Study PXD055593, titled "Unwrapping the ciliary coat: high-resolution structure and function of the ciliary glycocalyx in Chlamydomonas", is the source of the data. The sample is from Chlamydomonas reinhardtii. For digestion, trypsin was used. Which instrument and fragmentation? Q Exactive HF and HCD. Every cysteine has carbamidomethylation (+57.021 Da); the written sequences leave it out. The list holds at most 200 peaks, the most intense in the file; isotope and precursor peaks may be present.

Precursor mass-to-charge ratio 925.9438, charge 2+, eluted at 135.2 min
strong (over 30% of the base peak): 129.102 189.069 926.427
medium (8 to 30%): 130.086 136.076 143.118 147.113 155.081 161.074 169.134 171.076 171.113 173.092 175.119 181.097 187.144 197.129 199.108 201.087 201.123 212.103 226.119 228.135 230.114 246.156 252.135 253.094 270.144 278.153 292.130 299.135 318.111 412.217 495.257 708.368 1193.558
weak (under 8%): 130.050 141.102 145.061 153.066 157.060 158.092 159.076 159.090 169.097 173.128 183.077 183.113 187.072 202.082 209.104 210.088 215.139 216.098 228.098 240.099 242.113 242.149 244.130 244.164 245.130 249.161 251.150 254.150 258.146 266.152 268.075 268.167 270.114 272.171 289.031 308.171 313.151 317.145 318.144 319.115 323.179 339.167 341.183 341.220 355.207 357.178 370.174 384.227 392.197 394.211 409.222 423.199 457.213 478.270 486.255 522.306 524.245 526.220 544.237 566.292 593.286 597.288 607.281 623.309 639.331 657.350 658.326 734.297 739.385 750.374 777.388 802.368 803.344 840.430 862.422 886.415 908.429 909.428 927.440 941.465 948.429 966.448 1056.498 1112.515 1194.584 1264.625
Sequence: GMEAVGIHDTTFNSIMK (very strong)
Modifications: none
Share of listed intensity explained: 27%
Bond coverage: 10 of 16
Protein: Actin (P53498)
Protein positions: 270-286
Protein's organism: Chlamydomonas reinhardtii
Measured neutral mass: 1849.873 Da
Specificity: one end was not made by the enzyme
Residues the ladder does not order: G1-M2, A4-I7, F12-N13, S14-I15
Peak annotations:
147.11 → y1+
278.15 → y2+
478.27 → y4+
739.39 → y6+
840.43 → y7+
941.47 → y8+
1056.50 → y9+
1193.56 → y10+
597.29 → y10++
189.07 → b2+
318.11 → b3+
658.33 → b7+
1112.52 → b11+
129.10 → y1-H2O+
130.09 → y1-NH3+
161.07 → a2+
228.14 → internal AVG
308.17 → internal GIH
341.22 → internal AVGI
357.18 → internal EAVG
423.20 → internal GIHD
319.12 → b3+ isotope